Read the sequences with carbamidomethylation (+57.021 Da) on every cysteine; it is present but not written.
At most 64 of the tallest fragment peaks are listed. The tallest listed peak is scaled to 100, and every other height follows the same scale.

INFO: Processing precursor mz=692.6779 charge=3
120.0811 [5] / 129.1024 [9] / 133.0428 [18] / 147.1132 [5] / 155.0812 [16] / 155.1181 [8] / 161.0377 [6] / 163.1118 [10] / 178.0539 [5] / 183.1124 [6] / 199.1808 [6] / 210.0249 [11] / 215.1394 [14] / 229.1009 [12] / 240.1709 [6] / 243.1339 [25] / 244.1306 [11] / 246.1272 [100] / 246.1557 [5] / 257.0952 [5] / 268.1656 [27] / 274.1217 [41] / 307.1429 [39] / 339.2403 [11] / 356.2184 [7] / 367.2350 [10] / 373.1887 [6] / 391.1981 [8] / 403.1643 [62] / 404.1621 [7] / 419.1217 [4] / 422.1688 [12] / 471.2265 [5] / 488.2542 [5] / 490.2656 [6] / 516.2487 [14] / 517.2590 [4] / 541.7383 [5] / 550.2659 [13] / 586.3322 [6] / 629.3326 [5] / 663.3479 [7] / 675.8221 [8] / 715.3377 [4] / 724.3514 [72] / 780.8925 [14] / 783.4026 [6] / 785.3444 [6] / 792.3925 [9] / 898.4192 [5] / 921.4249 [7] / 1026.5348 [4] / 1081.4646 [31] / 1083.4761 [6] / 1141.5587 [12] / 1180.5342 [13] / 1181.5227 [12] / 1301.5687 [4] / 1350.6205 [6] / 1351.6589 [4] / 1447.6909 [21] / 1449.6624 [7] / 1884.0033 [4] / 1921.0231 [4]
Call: CLEILPGLVCEEIKDCK
Assignment confidence: 0.99
Modifications: only the fixed ones
Molecular formula: C88H150N22O29S3
Calculated mass: 2075.0101 Da
Share of listed intensity explained: 75%
Bond coverage: 14 of 16
Neutral mass: 2075.012 Da
Order not shown by the fragments: C1-L2, C10-E11
Labelled peaks: 129.1024 -> y1-H2O; 133.0428 -> a1; 147.1132 -> y1; 155.0812 -> int. PG; 215.1394 -> int. LE-CO; 243.1339 -> int. LE; 244.1306 -> int. KD; 246.1272 -> a2; 268.1656 -> int. LPG; 274.1217 -> b2; 307.1429 -> y2; 356.2184 -> int. LEI; 367.2350 -> int. PGLV; 373.1887 -> int. LVC; 403.1643 -> b3; 404.1621 -> y3-H2O; 419.1217 -> int. CEE; 422.1688 -> y3; 488.2542 -> a4; 516.2487 -> b4; 550.2659 -> y4; 629.3326 -> b5; 663.3479 -> y5; 675.8221 -> y11 2+; 715.3377 -> y12-H2O 2+; 724.3514 -> y12 2+; 780.8925 -> y13 2+; 783.4026 -> b7; 792.3925 -> y6; 1081.4646 -> y8; 1180.5342 -> y9; 1447.6909 -> y12

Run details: Digestion: trypsin. The instrument in this experiment was Q Exactive; ions were fragmented by HCD.